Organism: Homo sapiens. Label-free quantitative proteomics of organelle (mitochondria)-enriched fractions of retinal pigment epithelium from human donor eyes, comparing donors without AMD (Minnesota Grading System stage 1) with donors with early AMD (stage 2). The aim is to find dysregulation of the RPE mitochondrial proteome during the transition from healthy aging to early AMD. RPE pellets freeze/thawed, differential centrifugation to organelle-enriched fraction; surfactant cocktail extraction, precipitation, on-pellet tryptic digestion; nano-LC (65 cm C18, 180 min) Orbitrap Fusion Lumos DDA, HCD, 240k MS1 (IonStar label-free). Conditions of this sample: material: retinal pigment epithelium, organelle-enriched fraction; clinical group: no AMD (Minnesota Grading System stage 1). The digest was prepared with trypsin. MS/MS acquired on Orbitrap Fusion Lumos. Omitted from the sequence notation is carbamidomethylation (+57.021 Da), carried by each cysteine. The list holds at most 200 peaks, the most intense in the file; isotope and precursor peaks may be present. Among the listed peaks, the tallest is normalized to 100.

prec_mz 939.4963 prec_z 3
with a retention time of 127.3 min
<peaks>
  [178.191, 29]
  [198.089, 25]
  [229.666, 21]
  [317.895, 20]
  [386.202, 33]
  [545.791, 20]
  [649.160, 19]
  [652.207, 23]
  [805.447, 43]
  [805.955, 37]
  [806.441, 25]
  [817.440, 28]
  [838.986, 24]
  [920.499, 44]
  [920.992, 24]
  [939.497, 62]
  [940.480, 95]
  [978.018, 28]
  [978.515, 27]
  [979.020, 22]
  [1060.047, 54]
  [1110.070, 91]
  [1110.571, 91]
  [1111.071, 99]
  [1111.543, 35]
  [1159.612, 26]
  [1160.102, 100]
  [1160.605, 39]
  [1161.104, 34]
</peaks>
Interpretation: GINTLVTYDMVPEPKIIDAALRACR, fairly high
Modified residues: only the fixed ones
Elemental formula: C123H206N34O37S2
Theoretical neutral mass: 2815.4725 Da
Precursor mass error: -1.9 ppm
Bonds covered: 7 of 24
Protein match: Cytochrome c oxidase subunit 5A, mitochondrial (COX5A, P20674)
Position in protein: 73-97
Species: Homo sapiens
Measured neutral mass: 2815.467 Da
Order taken from the database: G1-T4, T7-Y8, M10-V11, P12-D18, A19-R25
Peaks accounted for:
m/z 386.202: b4
m/z 805.447: y14++
m/z 805.955: y14++ M+1
m/z 817.440: y7
m/z 920.499: y16++
m/z 939.497: precursor+++
m/z 978.018: y17++
m/z 978.515: y17++ M+1
m/z 979.020: y17++ M+2
m/z 1110.070: y19++
m/z 1110.571: y19++ M+1
m/z 1111.071: y19++ M+2
m/z 1159.612: y20++